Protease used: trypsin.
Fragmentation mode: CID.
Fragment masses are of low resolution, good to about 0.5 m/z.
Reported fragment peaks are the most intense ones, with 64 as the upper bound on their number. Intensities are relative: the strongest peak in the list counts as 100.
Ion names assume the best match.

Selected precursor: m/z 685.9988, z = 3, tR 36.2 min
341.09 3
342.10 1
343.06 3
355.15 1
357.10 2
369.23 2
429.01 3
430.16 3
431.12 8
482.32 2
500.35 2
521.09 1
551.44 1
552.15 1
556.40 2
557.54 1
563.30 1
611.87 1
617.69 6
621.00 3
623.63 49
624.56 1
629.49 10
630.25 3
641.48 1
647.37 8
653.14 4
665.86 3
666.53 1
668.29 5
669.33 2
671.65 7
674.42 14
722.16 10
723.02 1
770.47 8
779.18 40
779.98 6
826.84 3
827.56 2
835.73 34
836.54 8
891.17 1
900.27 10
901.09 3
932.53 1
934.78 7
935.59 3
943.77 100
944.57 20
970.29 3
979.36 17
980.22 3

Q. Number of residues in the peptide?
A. It has 19 residues.

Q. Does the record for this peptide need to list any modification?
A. No, none to report.

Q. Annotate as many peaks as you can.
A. y_10(2+) at 556.40, y_11(2+) at 621.00, y_17(3+) at 629.49, y_18-H2O(3+) or y_18-NH3(3+) at 647.37, y_12(2+) at 671.65, b_13-H2O(2+) or y_6-NH3 at 674.42, y_13(2+) at 722.16, y_14(2+) at 779.18, y_15(2+) at 835.73, y_16(2+) at 900.27, y_17(2+) at 943.77, y_18(2+) at 979.36

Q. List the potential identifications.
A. VASELNTTEASVYKEGSDR
ID confidence: very strong, 99%

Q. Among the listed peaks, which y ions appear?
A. y10, y11, y12, y13, y14, y15, y16, y17 and y18.

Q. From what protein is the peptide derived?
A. Multifunctional fusion protein (secD, A0A1M6EX27, Butyrivibrio fibrisolvens), residues 79 to 97.

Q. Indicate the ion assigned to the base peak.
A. For m/z 943.77, the assignment is y_17(2+): the last 17 residues (SELNTTEASVYKEGSDR), charge 2+.